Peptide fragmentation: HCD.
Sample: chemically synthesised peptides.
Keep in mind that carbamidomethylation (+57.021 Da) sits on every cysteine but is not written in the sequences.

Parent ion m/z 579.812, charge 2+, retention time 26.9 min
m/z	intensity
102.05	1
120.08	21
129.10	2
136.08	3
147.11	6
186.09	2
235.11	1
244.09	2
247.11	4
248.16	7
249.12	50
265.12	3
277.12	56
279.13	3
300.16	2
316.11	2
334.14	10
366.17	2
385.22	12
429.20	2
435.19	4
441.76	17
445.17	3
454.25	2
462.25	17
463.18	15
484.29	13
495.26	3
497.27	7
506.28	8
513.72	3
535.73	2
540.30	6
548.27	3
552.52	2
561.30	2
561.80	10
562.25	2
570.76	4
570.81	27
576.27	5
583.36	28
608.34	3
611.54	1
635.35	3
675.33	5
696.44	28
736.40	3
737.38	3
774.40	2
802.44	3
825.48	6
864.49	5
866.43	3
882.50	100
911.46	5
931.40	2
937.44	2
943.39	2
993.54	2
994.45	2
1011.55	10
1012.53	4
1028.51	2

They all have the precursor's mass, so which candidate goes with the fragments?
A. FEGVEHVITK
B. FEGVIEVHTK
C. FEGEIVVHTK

C
Matched b and y ions per candidate: 11 for A, 14 for B and 18 for C.

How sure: 0.99
Assigned peaks:
- 147.11: y1
- 248.16: y2
- 385.22: y3
- 484.29: y4
- 583.36: y5
- 696.44: y6
- 825.48: y7
- 882.50: y8
- 441.76: y8^2+
- 1011.55: y9
- 506.28: y9^2+
- 277.12: b2
- 334.14: b3
- 463.18: b4
- 576.27: b5
- 675.33: b6
- 774.40: b7
- 911.46: b8
- 129.10: y1-H2O
- 864.49: y8-H2O
- 993.54: y9-H2O
- 497.27: y9-H2O^2+
- 445.17: b4-H2O
- 249.12: a2
- 435.19: a4
- 548.27: a5
- 570.81: prec-H2O^2+
- 300.16: int. GEI
- 316.11: int. EGE
- 429.20: int. EGEI
- 102.05: E immonium
- 120.08: F immonium